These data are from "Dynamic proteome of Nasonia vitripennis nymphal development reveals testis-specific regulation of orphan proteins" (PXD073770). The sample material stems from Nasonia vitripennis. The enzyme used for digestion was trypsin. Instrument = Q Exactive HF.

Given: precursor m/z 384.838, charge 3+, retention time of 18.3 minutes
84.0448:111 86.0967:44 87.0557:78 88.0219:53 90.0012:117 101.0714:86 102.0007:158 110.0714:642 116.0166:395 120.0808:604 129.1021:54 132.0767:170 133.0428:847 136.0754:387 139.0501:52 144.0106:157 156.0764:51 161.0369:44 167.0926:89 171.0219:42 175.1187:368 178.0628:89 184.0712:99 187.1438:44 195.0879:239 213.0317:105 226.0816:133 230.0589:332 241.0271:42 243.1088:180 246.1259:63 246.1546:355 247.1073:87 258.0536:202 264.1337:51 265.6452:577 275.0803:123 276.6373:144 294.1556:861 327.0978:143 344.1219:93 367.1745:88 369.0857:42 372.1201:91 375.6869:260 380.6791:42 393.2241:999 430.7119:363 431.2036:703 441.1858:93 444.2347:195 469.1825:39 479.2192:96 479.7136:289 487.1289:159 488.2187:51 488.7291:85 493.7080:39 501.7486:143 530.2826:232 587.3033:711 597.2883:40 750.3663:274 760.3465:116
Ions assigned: 175.1187 -> y1 +R, 246.1546 -> y2 +A, 393.2241 -> y3 +F, 530.2826 -> y4 +H, 265.6452 -> y4++, 587.3033 -> y5 +G, 294.1556 -> y5++, 750.3663 -> y6 +Y, 375.6869 -> y6++, 275.0803 -> b2 +C[Carbamidomethyl]N, 367.1745 -> y6-NH3++, 431.2036 -> y7-NH3++, 258.0536 -> b2-NH3, 133.0428 -> a1, 167.0926 -> int GH-CO, 195.0879 -> int GH, 243.1088 -> int NQ, 84.0448 -> Imm-Q-NH3, 87.0557 -> Imm-N, 101.0714 -> Imm-Q, 110.0714 -> Imm-H, 120.0808 -> Imm-F, 136.0754 -> Imm-Y
ID: C[Carbamidomethyl]NQYGHFAR (high)
Molecular formula: C49H69N17O14S
Monoisotopic mass: 1151.4931 Da
Matched intensity: 66%
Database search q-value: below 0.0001
Source protein: CCHC-type domain-containing protein (100114151, A0A7M7HBL7)
Protein positions: 49-57
Residues the ladder does not order: C1-N2